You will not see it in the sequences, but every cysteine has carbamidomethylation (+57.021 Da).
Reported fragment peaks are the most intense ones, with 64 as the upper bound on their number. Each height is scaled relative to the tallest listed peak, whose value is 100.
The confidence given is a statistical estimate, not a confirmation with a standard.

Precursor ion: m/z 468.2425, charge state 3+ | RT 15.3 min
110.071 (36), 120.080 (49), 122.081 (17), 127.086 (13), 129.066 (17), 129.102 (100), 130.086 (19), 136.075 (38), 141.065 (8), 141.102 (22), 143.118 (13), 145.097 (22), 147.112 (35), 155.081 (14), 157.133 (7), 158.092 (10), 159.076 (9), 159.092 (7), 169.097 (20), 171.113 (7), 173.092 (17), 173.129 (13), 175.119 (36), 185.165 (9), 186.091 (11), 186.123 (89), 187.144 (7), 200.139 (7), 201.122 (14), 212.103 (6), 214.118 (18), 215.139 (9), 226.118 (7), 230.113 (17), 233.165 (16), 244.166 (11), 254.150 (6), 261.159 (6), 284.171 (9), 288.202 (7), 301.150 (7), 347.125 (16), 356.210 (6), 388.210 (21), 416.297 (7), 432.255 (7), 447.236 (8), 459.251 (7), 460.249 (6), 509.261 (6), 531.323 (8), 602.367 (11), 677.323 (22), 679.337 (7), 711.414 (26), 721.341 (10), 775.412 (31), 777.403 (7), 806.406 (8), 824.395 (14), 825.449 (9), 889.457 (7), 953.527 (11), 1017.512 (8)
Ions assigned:
y1 +R 175.119
y3 +LK 416.297
y4 +D 531.323
y6 +PM[+15.9949] 775.412
y6²⁺ 388.210
y7 +N 889.457
y9 +GA 1017.512
y9²⁺ 509.261
b2 +NV 214.118
y1-NH3 158.092
y3-NH3²⁺ 200.139
y6-CH4SO 711.414
y6-CH4SO²⁺ 356.210
a2 186.123
internal TAG-H2O 212.103
internal TAG 230.113
internal TAGA 301.150
Peptide matches: {"NVTAGANPM[+15.9949]DLKR": "very high"}
Modified residues: oxidation on M9 | Calculated monoisotopic mass: 1401.7034 Da | Intensity explained: 30% | Backbone bonds with an ion: 7 of 12 | Precursor neutral mass: 1401.706 Da

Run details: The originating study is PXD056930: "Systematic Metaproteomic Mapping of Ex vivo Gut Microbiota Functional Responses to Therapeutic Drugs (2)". The protease used was trypsin. Instrument used: Orbitrap Exploris 480. Fragmentation used: HCD.